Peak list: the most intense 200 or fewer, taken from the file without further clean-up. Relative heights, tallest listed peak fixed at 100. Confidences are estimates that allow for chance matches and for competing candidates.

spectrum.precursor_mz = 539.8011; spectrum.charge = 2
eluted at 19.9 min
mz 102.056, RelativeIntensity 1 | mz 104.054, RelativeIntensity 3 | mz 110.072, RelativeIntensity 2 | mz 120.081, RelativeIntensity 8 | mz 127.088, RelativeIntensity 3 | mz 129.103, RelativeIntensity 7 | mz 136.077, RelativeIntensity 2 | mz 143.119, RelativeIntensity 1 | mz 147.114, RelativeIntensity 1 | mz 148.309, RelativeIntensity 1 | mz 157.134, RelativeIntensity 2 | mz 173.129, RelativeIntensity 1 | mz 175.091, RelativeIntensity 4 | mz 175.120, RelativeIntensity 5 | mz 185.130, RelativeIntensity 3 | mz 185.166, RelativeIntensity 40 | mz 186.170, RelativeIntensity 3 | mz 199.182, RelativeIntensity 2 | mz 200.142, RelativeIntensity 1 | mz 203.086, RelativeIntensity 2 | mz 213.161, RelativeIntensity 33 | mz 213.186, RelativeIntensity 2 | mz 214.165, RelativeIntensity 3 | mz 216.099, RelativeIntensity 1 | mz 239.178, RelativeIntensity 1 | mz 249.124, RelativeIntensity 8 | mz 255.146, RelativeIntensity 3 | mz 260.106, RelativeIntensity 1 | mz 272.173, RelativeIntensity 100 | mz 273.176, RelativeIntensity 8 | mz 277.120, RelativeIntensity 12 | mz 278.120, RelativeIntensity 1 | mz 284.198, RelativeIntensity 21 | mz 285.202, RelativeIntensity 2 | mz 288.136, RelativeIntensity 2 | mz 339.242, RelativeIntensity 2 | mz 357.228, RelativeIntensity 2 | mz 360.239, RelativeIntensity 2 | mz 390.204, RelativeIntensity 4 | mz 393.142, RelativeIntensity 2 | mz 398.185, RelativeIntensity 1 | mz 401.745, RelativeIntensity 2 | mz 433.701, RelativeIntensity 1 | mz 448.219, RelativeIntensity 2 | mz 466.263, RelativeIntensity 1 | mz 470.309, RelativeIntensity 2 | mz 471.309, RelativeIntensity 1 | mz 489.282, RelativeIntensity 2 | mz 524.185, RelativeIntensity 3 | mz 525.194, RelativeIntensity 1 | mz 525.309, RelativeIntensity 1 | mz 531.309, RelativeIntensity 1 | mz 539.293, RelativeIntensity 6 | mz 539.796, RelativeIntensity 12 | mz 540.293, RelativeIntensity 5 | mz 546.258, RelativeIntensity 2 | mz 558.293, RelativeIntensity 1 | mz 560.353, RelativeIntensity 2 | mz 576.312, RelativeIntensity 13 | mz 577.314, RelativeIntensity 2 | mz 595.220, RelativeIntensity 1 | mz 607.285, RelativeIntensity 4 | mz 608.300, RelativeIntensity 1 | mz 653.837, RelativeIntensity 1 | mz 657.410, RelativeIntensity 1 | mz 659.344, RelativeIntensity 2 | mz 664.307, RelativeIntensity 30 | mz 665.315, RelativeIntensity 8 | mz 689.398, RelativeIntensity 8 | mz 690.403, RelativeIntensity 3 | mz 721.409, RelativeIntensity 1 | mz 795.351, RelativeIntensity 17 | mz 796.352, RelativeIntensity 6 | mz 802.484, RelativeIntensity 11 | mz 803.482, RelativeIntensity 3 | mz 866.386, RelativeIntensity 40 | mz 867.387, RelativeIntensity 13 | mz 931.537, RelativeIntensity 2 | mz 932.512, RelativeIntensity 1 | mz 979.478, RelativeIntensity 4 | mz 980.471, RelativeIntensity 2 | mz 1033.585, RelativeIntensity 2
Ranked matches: {"FELLSEGRK": "very strong"}
Modified residues: none | Chemical formula: C48H79N13O15 | Calculated monoisotopic mass: 1077.5819 Da | Precursor error: +5.4 ppm | Bonds covered: 7 of 8 | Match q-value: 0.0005 | Peptide ends: one end was not made by the enzyme | Residues the ladder does not order: G7-R8
Interpreted peaks: 147.114 (y1 +K), 360.239 (y3 +GR), 489.282 (y4 +E), 576.312 (y5 +S), 689.398 (y6 +L), 802.484 (y7 +L), 401.745 (y7++), 466.263 (y8++ +E), 277.120 (b2 +FE), 390.204 (b3 +L), 129.103 (y1-H2O), 285.202 (y2-H2O), 249.124 (a2), 102.056 (immonium E), 120.081 (immonium F), 577.314 (y5 iso1), 690.403 (y6 iso1), 803.482 (y7 iso1)

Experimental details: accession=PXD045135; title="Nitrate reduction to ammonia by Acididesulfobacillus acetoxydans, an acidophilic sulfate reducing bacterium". The sample was taken from Acididesulfobacillus acetoxydans. Sample conditions: strain: DSM 29876; material: cells; medium: anoxic basal medium with glycerol and yeast extract; time: mid-exponential phase; treatment: sulfate as electron acceptor (20 mM sulfate). Enzyme: trypsin. Instrument: Orbitrap Exploris 480, HCD.